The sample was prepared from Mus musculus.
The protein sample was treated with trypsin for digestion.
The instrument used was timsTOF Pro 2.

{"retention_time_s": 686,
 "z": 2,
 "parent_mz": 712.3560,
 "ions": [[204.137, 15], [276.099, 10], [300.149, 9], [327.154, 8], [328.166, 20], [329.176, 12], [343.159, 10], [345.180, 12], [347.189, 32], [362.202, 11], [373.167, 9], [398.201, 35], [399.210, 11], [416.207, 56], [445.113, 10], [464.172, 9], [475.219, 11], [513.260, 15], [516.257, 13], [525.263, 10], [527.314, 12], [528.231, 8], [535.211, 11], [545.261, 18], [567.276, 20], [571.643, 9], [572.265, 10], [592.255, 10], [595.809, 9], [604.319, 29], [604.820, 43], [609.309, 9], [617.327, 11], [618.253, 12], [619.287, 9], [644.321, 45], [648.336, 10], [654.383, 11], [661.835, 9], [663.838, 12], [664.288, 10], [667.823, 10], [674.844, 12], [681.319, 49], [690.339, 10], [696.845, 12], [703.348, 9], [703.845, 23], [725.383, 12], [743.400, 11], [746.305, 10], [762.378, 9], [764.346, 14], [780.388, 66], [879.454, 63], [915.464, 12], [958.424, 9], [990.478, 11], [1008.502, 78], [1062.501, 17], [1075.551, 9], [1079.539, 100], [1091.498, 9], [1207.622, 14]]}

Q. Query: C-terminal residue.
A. The residue is lysine (K).

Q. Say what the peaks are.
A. y3-H2O 329.18, b3 345.18, y3 347.19, b4-H2O 398.20, b4 416.21, b5-NH3 528.23, b5 545.26, y5 567.28, y11-NH3²⁺ 595.81, y11²⁺ 604.32, b6 644.32, y12²⁺ 661.84, y6-NH3 664.29, y6 681.32, precursor-H2O²⁺ 703.35, precursor-NH3²⁺ 703.85, b7-H2O 725.38, b7 743.40, y7-H2O 762.38, y7 780.39, y8 879.45, y9-H2O 990.48, y9 1008.50, y10-NH3 1062.50, y10 1079.54, y11 1207.62

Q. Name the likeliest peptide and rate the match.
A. TDKAEVVNGYEAK
Est. probability: 0.99

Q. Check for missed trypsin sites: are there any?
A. 1; cleavage was missed after K3.

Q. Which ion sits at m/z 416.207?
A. m/z 416.207 is identified as b4, representing the first 4 residues (TDKA), charge 1+.